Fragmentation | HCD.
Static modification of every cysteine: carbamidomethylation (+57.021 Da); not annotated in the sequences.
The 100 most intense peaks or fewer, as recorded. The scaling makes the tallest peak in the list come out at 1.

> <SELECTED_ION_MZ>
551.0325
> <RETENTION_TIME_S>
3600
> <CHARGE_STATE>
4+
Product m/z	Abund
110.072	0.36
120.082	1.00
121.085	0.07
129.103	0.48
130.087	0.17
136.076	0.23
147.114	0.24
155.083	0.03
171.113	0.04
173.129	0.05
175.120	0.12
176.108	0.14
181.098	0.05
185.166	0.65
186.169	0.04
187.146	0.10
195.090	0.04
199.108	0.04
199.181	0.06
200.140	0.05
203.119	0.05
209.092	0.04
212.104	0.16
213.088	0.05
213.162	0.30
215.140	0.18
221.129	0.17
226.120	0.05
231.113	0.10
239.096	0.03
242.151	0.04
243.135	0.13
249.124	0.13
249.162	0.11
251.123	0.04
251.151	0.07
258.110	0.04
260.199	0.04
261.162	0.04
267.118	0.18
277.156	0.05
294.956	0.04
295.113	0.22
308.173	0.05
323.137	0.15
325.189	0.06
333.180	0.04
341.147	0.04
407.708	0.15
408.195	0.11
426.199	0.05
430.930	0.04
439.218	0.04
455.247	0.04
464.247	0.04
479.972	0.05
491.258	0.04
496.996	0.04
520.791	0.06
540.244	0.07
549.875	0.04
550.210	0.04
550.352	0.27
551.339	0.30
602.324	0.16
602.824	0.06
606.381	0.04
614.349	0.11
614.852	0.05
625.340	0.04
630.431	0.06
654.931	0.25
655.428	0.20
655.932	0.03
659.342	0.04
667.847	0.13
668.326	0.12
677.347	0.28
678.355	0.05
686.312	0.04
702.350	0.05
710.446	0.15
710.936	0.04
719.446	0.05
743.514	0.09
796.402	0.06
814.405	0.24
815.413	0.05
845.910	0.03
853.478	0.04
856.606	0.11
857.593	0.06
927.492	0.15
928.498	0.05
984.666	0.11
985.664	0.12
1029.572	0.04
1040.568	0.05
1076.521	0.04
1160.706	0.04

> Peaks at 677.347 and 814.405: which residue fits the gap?
A gap of 137.058 fits histidine (H), residue mass 137.059.

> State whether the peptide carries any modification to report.
Negative.

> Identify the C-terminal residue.
Lysine, K.

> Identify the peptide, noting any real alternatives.
FTIEQTFMYIIHSKEADK
Chance of being right: 99%

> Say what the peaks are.
  147.114 y1
  333.180 y3
  677.347 y6
  814.405 y7
  407.708 y7^2+
  927.492 y8
  464.247 y8^2+
  1040.568 y9
  520.791 y9^2+
  602.324 y10^2+
  667.847 y11^2+
  249.124 b2
  491.258 b4
  129.103 y1-H2O
  130.087 y1-NH3
  659.342 y6-H2O
  796.402 y7-H2O
  455.247 y8-H2O^2+
  231.113 b2-H2O
  702.350 b6-H2O
  221.129 a2
  408.195 internal MYI
  110.072 imm. H
  120.082 imm. F
  136.076 imm. Y
  121.085 imm. F 13C
  602.824 y10^2+ 13C
  678.355 y6 13C
  815.413 y7 13C
  928.498 y8 13C

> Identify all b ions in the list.
b2 and b4.